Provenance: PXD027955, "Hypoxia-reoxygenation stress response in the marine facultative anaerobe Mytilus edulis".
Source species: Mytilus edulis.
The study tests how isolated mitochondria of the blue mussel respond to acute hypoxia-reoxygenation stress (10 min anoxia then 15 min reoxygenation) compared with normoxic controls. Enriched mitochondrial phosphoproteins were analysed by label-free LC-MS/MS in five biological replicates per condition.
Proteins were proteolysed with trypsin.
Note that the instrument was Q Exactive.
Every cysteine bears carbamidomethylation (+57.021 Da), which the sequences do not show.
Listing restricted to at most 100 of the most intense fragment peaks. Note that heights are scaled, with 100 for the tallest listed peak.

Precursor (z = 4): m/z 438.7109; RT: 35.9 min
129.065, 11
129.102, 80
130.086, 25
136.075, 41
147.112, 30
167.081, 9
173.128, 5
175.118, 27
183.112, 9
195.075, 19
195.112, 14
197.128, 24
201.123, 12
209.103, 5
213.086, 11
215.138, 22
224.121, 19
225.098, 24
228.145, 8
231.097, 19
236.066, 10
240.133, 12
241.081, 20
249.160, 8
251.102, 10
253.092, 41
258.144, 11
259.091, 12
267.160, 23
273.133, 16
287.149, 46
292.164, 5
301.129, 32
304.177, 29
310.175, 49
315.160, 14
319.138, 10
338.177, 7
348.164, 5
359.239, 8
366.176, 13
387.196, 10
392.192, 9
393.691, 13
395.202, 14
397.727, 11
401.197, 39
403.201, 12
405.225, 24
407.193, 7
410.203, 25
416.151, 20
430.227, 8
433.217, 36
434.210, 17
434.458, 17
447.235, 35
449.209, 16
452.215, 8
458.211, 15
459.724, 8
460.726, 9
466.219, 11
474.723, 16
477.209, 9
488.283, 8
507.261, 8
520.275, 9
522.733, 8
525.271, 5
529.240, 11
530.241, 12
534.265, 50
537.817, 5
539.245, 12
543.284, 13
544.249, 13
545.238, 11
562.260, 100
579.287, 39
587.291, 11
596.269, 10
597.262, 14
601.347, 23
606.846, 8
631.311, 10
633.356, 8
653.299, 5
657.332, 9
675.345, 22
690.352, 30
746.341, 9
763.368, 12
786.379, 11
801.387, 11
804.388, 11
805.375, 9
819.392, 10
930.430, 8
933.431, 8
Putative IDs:
1. FREEKEEELDHYK, 99%
Modified residues: none
Formula: C77H114N20O27
Precursor error: -1.0 ppm
Cleavages seen: 10 of 12
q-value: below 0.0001
Protein: Eukaryotic translation initiation factor 3 subunit B (MEDL_25390, A0A8S3RQG0)
Position in protein: 649-661
Neutral mass: 1750.814 Da
Order taken from the database: F1-R2, L9-D10
Annotated peaks: 562.26 = b4, 129.10 = y1-H2O, 534.27 = a4, 310.18 = y2, 287.15 = b2-NH3, 253.09 = int DH, 136.08 = imm Y, 401.20 = b6-H2O++, 433.22 = b3, 447.24 = y3, 301.13 = int HY, 690.35 = b5, 147.11 = y1, 304.18 = b2, 130.09 = y1-NH3, 410.20 = b6++, 405.23 = a3, 225.10 = int DH-CO, 675.35 = y5, 241.08 = int EE-H2O, 231.10 = int EE-CO, 224.12 = y3++, 434.21 = precursor-H2O++++, 434.46 = precursor-NH3++++, 273.13 = int HY-CO, 474.72 = b7++, 458.21 = y7-H2O++, 393.69 = y6-H2O++, 543.28 = int REEK, 366.18 = int LDH, 544.25 = b4-H2O, 240.13 = int EK-H2O, 259.09 = int EE, 530.24 = b8-H2O++, 539.25 = b8++, 258.14 = int EK, 801.39 = b6-H2O, 545.24 = b4-NH3, 786.38 = y6-H2O, 804.39 = y6, 529.24 = int LDHY, 819.39 = b6, 657.33 = y5-H2O, 522.73 = y8-H2O++, 930.43 = b7-H2O, 933.43 = y7, 338.18 = y5++, 292.16 = y2-H2O, 653.30 = b10++